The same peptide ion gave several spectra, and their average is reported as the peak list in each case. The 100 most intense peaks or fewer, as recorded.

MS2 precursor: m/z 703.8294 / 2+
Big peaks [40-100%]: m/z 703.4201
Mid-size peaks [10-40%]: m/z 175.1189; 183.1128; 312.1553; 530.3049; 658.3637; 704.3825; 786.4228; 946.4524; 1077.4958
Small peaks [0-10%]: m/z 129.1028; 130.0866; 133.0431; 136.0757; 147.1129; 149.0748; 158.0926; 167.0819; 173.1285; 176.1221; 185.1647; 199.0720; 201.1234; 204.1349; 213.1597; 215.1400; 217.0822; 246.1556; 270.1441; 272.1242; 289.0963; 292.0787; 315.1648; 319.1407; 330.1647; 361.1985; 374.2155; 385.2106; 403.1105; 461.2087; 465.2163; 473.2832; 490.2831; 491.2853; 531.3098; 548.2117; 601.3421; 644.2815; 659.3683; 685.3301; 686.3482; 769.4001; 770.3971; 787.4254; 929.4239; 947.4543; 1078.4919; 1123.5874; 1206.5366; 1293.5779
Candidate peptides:
* LSEMC[+57.0215]QGAGVQAR [very strong]
Modified residues: carbamidomethylation on C5; Elemental formula: C55H95N19O20S2; Calculated monoisotopic mass: 1405.6442 Da; Share of listed intensity explained: 56%; Bonds covered: 12 of 12; Protein's organism: Escherichia coli; Stretches of unproven order: none
Annotated peaks:
y7 658.3637
y9 946.4524
y8 786.4228
y5 530.3049
b3-H2O 312.1553
y1 175.1189
y10 1077.4958
b2-H2O 183.1128
b3 330.1647
y7 isotope 659.3683
y9 isotope 947.4543
b2 201.1234
y6 601.3421
y3 374.2155
y8 isotope 787.4254
y8-NH3 769.4001
internal C[+57.0215]Q 289.0963
internal SE 217.0822
y2 246.1556
a2 173.1285
y4 473.2832
Imm-C(cam) 133.0431
y10 isotope 1078.4919
y12 1293.5779
internal MC[+57.0215] 292.0787
y9-NH3 929.4239
y11 1206.5366
internal SE-H2O 199.0720
y9-NH3++ 465.2163
y5 isotope 531.3098
y1-NH3 158.0926
y8-NH3 isotope 770.3971
b4 461.2087
y1 isotope 176.1221

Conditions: The biological source of the sample is Escherichia coli. Fragmented by HCD.